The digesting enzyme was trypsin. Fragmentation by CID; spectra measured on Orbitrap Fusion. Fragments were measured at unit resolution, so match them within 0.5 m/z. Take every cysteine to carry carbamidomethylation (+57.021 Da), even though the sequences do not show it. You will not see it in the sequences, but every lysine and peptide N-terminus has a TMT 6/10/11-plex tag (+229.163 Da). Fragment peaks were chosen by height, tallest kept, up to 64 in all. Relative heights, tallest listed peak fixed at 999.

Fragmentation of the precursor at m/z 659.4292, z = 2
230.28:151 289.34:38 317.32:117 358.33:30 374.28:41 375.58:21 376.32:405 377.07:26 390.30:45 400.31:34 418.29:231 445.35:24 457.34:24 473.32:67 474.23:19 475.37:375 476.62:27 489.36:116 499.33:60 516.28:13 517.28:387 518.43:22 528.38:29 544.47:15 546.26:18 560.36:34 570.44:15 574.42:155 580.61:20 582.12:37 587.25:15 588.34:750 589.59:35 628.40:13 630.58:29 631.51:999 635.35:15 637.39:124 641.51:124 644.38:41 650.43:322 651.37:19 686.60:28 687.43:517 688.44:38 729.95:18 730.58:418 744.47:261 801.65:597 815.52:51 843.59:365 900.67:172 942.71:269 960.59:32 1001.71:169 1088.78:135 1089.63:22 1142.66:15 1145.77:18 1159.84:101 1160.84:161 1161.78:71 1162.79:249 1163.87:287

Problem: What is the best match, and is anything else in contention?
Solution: STVAVGVVK [99%]

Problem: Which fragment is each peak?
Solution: 631.51: y4 | 588.34: b4 | 801.65: y6 | 687.43: b5 | 730.58: y5 | 376.32: y1 | 517.28: b3 | 475.37: y2 | 843.59: b7 | 650.43: precursor-H2O++ | 942.71: b8 | 744.47: b6 | 418.29: b2 | 900.67: y7 | 1001.71: y8 | 574.42: y3 | 317.32: b1 | 489.36: a3 | 499.33: b3-H2O | 815.52: a7 | 390.30: a2 | 289.34: a1 | 688.44: b5 isotope | 560.36: a4 | 400.31: b2-H2O | 358.33: y1-H2O | 457.34: y2-H2O | 518.43: b3 isotope

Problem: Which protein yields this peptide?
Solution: Elongation factor 1-alpha (PAPYR_8223, A0ABQ8UB07), residues 427 to 435.

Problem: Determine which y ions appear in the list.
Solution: y1, y2, y3, y4, y5, y6, y7 and y8.

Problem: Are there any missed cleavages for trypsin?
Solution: None.